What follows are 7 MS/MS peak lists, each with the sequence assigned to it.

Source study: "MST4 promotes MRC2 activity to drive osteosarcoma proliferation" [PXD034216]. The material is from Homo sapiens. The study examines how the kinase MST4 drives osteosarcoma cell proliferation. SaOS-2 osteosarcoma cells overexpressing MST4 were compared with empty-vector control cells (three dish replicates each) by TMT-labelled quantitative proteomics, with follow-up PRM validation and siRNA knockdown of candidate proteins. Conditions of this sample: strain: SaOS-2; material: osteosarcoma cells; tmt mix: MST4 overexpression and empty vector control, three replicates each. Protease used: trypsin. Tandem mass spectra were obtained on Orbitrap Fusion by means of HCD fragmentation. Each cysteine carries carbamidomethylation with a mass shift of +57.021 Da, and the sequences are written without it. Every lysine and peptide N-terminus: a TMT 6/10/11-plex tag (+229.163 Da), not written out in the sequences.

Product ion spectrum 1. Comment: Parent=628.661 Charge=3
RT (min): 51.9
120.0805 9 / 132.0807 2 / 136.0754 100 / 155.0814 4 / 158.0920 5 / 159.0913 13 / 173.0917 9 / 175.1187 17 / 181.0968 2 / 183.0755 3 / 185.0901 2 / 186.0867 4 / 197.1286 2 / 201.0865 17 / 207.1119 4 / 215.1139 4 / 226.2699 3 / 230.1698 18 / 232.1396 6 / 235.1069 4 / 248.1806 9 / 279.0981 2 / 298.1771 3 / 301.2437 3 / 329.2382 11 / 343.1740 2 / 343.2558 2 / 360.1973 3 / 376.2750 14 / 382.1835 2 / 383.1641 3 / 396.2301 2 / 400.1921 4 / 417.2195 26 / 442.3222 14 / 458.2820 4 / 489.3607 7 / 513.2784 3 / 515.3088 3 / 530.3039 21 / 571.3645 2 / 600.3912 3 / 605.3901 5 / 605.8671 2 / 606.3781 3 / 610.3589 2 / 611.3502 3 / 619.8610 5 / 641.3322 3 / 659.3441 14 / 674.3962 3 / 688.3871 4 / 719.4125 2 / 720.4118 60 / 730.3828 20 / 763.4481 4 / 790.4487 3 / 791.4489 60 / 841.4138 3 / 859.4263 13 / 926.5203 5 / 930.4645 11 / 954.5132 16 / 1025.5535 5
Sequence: VLYDAYAEAELGQGR - 0.99
Precursor neutral mass: 1882.961 Da
Marked peaks: Y immonium 136.0754, b4 720.4118, b5 791.4489, y4 417.2195, y5 530.3039, y7 730.3828, tag ion 230.1698, y1 175.1187, internal-AE 201.0865, b6 954.5132, b2 442.3222, y6 659.3441, y8 859.4263, y9 930.4645, b1 329.2382, internal-AE-CO 173.0917, y2 232.1396, b3 605.3901, y1-NH3 158.0920, b7 1025.5535, a6 926.5203, internal-AY-CO 207.1119, y4-NH3 400.1921, y2-NH3 215.1139, internal-GQ 186.0867, internal-AY 235.1069, a1 301.2437, y8-H2O 841.4138, y3 360.1973, y6-H2O 641.3322, y5-NH3 513.2784, internal-AE-H2O 183.0755, internal-YD 279.0981, y3-NH3 343.1740

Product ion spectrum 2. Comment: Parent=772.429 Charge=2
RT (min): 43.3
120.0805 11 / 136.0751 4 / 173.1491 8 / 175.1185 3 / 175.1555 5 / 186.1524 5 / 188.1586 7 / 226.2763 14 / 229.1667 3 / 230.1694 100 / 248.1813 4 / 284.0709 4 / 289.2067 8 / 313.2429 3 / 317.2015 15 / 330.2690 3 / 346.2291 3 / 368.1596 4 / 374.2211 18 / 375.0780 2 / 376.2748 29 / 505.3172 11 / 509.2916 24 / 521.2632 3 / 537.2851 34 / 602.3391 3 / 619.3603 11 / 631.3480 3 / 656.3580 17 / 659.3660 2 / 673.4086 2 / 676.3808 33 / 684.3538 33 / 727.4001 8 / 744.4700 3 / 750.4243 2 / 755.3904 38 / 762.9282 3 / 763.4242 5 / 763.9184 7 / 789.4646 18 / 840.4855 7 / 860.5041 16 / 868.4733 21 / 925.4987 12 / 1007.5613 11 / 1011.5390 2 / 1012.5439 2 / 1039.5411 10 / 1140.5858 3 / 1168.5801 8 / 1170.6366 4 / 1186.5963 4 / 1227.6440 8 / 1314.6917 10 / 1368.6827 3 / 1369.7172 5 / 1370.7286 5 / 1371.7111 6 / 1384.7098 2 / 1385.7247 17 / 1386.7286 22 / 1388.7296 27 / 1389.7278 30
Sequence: SGYFALGNEK - 0.99
Precursor neutral mass: 1542.843 Da
Marked peaks: tag ion 230.1694, b5 755.3904, b3 537.2851, y4 676.3808, b4 684.3538, y1 376.2748, a3 509.2916, b6 868.4733, y5 789.4646, b2 374.2211, a4 656.3580, y6 860.5041, b1 317.2015, b7 925.4987, y2 505.3172, y3 619.3603, y7 1007.5613, F immonium 120.0805, b8 1039.5411, b9 1168.5801, a5 727.4001, a1 289.2067, y9 1227.6440, a6 840.4855, precursor-NH3²⁺ 763.9184, precursor-H2O²⁺ 763.4242, y8 1170.6366, Y immonium 136.0751, internal-GYF 368.1596, a9 1140.5858, a2 346.2291, y3-NH3 602.3391, a8 M+1 1012.5439, a8 1011.5390

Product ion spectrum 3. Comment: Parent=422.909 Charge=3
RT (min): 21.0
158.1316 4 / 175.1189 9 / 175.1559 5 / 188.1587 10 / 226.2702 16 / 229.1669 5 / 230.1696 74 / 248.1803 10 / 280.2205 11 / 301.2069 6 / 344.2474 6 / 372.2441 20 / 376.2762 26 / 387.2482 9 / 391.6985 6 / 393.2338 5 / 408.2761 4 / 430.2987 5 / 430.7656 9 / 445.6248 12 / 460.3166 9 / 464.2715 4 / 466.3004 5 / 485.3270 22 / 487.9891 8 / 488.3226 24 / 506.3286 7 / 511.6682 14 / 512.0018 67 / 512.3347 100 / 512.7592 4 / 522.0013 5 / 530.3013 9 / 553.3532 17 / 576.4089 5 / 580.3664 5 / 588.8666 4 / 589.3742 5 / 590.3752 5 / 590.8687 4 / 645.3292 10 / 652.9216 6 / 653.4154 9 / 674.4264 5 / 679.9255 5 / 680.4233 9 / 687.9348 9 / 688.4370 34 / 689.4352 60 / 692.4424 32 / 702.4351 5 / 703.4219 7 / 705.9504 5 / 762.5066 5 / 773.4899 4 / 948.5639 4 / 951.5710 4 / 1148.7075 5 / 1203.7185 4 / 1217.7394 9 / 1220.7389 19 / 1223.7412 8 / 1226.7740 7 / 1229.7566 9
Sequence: AALHDQLNR - 0.90
Precursor neutral mass: 1265.705 Da
Marked peaks: tag ion 230.1696, b3 485.3270, b2 372.2441, y5 645.3292, y1 175.1189, y4 530.3013, b1 301.2069, a2 344.2474, y6²⁺ 391.6985

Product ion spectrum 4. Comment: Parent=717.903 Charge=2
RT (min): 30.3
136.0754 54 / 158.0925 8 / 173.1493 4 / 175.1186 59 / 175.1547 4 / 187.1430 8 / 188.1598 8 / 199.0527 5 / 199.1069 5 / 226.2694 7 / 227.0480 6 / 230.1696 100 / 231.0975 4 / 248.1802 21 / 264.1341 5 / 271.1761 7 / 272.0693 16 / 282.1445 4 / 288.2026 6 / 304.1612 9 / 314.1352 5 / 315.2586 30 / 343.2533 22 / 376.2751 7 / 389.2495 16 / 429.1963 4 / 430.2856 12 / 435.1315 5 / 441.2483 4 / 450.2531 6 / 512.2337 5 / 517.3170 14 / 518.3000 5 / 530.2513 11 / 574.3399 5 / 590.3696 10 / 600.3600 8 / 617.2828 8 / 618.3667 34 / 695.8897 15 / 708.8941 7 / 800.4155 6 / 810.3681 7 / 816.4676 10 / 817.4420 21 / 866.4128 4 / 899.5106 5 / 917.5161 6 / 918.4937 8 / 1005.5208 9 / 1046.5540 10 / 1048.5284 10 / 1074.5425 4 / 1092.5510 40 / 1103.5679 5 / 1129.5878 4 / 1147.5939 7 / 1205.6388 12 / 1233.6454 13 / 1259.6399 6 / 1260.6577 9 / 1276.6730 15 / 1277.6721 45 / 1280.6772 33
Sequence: ISSTPTTETIR - 0.99
Precursor neutral mass: 1433.791 Da
Marked peaks: tag ion 230.1696, y1 175.1186, y10 1092.5510, b4 618.3667, a1 315.2586, b1 343.2533, y7 817.4420, y3 389.2495, b3 517.3170, b2 430.2856, a4 590.3696, b8 1046.5540, b6 816.4676, y9 1005.5208, y1-NH3 158.0925, y8 918.4937, b4-H2O 600.3600, precursor-H2O²⁺ 708.8941, y2-NH3 271.1761, b9 1147.5939, b7 917.5161, y2 288.2026, y7-NH3 800.4155, internal-TP 199.1069, b7-H2O 899.5106, internal-PTTE 429.1963, b9-H2O 1129.5878, y10-H2O 1074.5425, internal-TE 231.0975

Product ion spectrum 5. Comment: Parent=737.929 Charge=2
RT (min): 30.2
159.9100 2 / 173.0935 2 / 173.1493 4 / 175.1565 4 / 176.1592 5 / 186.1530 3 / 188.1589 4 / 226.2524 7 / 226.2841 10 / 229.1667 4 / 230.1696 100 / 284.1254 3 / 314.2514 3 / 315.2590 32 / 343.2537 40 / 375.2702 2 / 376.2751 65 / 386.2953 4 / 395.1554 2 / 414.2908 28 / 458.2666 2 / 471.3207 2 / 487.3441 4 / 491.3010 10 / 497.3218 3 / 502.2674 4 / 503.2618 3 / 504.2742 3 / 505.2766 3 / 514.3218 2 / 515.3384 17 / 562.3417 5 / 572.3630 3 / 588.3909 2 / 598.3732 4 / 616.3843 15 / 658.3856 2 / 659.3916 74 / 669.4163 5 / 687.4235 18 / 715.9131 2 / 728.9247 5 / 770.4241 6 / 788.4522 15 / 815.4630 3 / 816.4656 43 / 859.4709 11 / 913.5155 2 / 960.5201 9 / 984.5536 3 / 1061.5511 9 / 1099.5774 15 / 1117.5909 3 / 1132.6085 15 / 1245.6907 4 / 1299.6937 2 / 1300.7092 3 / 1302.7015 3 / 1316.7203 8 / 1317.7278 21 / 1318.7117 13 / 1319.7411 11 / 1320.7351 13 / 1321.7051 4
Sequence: IATTAEPADK - 0.99
Precursor neutral mass: 1473.843 Da
Marked peaks: tag ion 230.1696, y4 659.3916, y1 376.2751, b6 816.4656, b1 343.2537, a1 315.2590, b2 414.2908, b5 687.4235, b3 515.3384, b4 616.3843, b9 1099.5774, y9 1132.6085, y6 859.4709, y2 491.3010, y7 960.5201, y5-H2O 770.4241, precursor-H2O²⁺ 728.9247, b5-H2O 669.4163, y3 562.3417, a2 386.2953, a3 487.3441, b4-H2O 598.3732, b8 984.5536, internal-PAD 284.1254, internal-AT 173.0935, a4 588.3909, b7 913.5155

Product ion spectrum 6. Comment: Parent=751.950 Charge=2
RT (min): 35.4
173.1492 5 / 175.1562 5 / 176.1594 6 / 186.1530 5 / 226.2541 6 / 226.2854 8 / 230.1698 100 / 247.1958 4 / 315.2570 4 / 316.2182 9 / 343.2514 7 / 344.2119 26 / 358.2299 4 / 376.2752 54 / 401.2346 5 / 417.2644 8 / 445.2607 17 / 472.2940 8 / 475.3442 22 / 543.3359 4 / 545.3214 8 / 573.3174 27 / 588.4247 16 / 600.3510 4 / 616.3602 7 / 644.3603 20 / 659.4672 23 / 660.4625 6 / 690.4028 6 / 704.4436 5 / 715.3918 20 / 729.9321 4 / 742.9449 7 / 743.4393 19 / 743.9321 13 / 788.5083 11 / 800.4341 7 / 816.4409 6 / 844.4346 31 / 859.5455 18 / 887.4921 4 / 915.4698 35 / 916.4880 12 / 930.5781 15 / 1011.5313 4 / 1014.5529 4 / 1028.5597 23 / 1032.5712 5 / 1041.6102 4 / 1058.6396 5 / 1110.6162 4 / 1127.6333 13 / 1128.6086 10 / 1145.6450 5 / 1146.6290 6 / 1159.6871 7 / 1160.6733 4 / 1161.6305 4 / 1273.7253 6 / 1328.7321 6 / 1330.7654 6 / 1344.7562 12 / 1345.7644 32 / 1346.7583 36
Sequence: NTQAAEALVK - 0.99
Precursor neutral mass: 1501.885 Da
Marked peaks: tag ion 230.1698, y1 376.2752, b7 915.4698, b6 844.4346, b3 573.3174, b1 344.2119, b8 1028.5597, y4 659.4672, y2 475.3442, b5 715.3918, b4 644.3603, precursor-NH3²⁺ 743.4393, y6 859.5455, b2 445.2607, y3 588.4247, y7 930.5781, b9 1127.6333, y5 788.5083, a1 316.2182, a3 545.3214, a2 417.2644, y9 1159.6871, precursor-H2O²⁺ 742.9449, a4 616.3602, a6 816.4409, y8 1058.6396, y8-NH3 1041.6102, b8-NH3 1011.5313

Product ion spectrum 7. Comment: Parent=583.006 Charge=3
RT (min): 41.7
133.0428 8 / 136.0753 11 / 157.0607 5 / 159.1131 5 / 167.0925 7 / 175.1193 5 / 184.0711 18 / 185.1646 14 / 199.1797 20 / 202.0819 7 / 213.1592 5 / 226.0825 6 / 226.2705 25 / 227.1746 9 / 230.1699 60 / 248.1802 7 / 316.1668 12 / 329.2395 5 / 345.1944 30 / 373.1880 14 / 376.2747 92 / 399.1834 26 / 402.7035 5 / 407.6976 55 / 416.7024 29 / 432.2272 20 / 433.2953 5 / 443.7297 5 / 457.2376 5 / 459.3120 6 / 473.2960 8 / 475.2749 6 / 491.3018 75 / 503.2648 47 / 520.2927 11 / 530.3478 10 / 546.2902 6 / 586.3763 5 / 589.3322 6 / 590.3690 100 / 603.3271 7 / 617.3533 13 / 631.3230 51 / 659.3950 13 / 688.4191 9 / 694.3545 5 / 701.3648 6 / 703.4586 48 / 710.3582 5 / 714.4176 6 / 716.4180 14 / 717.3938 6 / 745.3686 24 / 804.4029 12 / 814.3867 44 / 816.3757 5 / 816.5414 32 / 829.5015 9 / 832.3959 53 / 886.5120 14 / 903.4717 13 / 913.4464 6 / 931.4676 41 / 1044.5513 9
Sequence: DSAQNSVIIVDK - 0.99
Precursor neutral mass: 1745.996 Da
Marked peaks: y3 590.3690, y1 376.2747, y2 491.3018, tag ion 230.1699, b6 832.3959, b4 631.3230, y4 703.4586, b3 503.2648, b6-H2O 814.3867, b7 931.4676, y5 816.5414, b1 345.1944, b5 745.3686, internal-II-CO 199.1797, b2 432.2272, internal-NS-H2O 184.0711, internal-VI-CO 185.1646, a7 903.4717, a6 804.4029, b8 1044.5513, internal-II 227.1746, y2-H2O 473.2960, a4 603.3271, internal-NS 202.0819, a3 475.2749, b7-H2O 913.4464, internal-VI 213.1592